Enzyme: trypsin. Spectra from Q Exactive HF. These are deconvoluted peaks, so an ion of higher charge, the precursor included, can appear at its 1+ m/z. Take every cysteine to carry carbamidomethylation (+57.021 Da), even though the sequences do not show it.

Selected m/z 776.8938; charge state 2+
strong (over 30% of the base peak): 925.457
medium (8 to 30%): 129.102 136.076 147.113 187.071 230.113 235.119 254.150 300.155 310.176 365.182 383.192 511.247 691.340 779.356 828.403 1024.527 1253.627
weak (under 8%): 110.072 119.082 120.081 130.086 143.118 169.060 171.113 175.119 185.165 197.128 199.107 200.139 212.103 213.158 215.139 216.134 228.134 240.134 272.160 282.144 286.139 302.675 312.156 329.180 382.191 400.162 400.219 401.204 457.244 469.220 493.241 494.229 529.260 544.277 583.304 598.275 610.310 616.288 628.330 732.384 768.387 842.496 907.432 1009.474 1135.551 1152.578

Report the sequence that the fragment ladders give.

Taking the precursor at m/z 776.8938 with its charge of 2+, we get a neutral mass of 1551.773 Da.

Stepping through the y ions from the C-terminus, beginning from water plus a proton (19.018):
y1 147.113: +128.095 = K
y2 310.176: +163.063 = Y
y3 457.244: +147.068 = F
y4 544.277: +87.033 = S
y5 691.340: +147.063 = F
y6 828.403: +137.063 = H
y7 925.457: +97.054 = P
y8 1024.527: +99.070 = V
y9 1152.578: +128.051 = Q
y10 1253.627: +101.049 = T
From the final y ion to the whole peptide (MH+): 299.15 = perhaps L/I + W (order unknown)

Starting from a proton (1.007), the b series reads from the N-terminus:
b 187.071: +186.064 = perhaps W, or A + D, or E + G (order unknown)
b 300.155: +113.084 = L/I
b 401.204: +101.049 = T
b 529.260: +128.056 = Q
b 628.330: +99.070 = V

Putting the steps together: [186.064 Da]LTQVPHFSFYK. This is not a full sequence. Read L as L or I.

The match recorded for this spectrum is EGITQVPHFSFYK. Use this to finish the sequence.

Gap 186.064 -> EG (186.064)
Peptide mass: 1551.772 Da (calculated).

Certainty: 99%
Peak labels: 110.07 (imm H), 120.08 (imm F), 129.10 (y1-H2O), 130.09 (y1-NH3), 136.08 (imm Y), 143.12 (int(GI-CO)), 147.11 (y1), 169.06 (b2-H2O), 171.11 (int(GI)), 187.07 (b2), 197.13 (int(VP)), 200.14 (int(QV-CO)), 212.10 (int(TQ-H2O)), 215.14 (int(IT)), 228.13 (int(QV)), 230.11 (int(TQ)), 235.12 (int(PH)), 272.16 (a3), 282.14 (b3-H2O), 300.16 (b3), 310.18 (y2), 329.18 (int(TQV)), 383.19 (b4-H2O), 400.22 (int(GITQ)), 401.20 (b4), 457.24 (y3), 469.22 (int(PHFS)), 511.25 (b5-H2O), 529.26 (b5), 544.28 (y4), 616.29 (int(PHFSF)), 628.33 (b6), 691.34 (y5), 779.36 (int(PHFSFY)), 828.40 (y6), 925.46 (y7), 1024.53 (y8), 1135.55 (y9-NH3), 1152.58 (y9), 1253.63 (y10)